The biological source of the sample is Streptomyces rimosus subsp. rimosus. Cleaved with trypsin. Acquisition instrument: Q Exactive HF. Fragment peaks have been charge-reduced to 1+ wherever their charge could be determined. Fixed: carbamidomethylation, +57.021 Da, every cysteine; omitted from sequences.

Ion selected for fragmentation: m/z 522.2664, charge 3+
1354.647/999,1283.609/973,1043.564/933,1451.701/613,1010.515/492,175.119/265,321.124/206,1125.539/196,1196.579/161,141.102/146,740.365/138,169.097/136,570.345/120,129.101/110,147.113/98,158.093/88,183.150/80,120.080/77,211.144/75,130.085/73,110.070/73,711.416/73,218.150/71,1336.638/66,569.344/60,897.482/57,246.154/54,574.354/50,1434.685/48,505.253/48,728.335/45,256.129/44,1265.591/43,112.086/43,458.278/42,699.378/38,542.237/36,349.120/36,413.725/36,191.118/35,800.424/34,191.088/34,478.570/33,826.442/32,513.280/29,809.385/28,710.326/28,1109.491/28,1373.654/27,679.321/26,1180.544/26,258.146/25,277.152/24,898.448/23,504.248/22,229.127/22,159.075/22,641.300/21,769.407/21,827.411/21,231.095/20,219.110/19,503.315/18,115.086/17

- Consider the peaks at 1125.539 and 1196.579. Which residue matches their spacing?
  The residue mass of alanine (A) is 71.037, which matches the gap of 71.040.

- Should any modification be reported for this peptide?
  No, none.

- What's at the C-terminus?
  Arginine, R.

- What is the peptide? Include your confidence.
  - LPASADGGRPGPAAGDR: confident, 99%

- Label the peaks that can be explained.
  112.086 imm. R-NH3, 141.102 int. PA-CO, 158.093 y1-NH3, 159.075 int. AS, 169.097 int. PA, 175.119 y1, 183.150 a2, 211.144 b2, 256.129 int. PAS, 740.365 y8, 1010.515 y11, 1125.539 y12, 1196.579 y13, 1265.591 y14-H2O, 1283.609 y14, 1336.638 y15-H2O, 1354.647 y15, 1373.654 b16-NH3, 1434.685 y16-NH3, 1451.701 y16

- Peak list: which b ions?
  b2.